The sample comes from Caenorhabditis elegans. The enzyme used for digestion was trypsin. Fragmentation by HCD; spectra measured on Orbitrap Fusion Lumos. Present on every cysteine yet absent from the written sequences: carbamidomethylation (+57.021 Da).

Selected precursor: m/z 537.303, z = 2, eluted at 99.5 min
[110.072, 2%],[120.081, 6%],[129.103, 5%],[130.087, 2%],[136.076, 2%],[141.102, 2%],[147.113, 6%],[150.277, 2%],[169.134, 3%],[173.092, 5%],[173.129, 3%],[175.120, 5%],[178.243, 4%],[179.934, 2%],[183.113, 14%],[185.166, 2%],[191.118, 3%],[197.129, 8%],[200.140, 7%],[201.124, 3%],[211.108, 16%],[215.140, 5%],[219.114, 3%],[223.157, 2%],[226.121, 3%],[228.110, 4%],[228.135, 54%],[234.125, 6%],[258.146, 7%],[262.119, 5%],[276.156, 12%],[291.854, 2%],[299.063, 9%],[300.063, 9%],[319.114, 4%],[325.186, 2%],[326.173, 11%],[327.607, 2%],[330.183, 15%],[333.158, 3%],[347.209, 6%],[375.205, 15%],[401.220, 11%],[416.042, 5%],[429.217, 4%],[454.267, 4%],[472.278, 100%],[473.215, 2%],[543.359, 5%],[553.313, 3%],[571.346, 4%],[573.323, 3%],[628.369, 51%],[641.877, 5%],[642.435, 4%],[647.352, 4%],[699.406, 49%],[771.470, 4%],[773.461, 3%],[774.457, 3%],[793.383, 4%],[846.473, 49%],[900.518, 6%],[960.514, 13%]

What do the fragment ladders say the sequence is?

Precursor at m/z 537.303 and 2+, hence neutral mass 1072.591 Da.

y ions, from the C-terminus, starting at water plus a proton (19.018):
y1 147.113: +128.095 = K
y2 276.156: +129.043 = E
y4 472.278: +196.122 = a gap that fits P + V (order open)
y5 571.346: +99.068 = V
y6 628.369: +57.023 = G
y7 699.406: +71.037 = A
y8 846.473: +147.067 = F
y9 960.514: +114.041 = N
Step from the final y ion to the whole peptide (MH+): 113.08 = L/I

b ions in order from the N-terminus, measured from a proton (1.007):
b2 228.135: +227.128 = a gap that fits A + R, or L/I + N, or Q + V (order open)
b3 375.205: +147.070 = F

Together the steps give LNFAGV[196.122]EK, with each open stretch written as its mass. Any L could be I.

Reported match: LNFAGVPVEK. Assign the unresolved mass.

Gap 196.122 -> PV (196.121)
Its calculated mass is 1072.592 Da, and the precursor gives 1072.591.

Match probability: 0.99
Interpreted peaks: F immonium = 120.081, y1-H2O = 129.103, y1-NH3 = 130.087, y1 = 147.113, internal VP-CO = 169.134, internal FA-CO = 191.118, internal VP = 197.129, a2 = 200.140, b2-NH3 = 211.108, internal FA = 219.114, b2 = 228.135, internal NF-CO = 234.125, y2-H2O = 258.146, internal NF = 262.119, y2 = 276.156, internal AGVP = 325.186, internal PVE = 326.173, internal NFA = 333.158, a3 = 347.209, b3 = 375.205, b4-NH3 = 429.217, y4-H2O = 454.267, y4 = 472.278, y5 = 571.346, y6 = 628.369, y7 = 699.406, y8 = 846.473, y9 = 960.514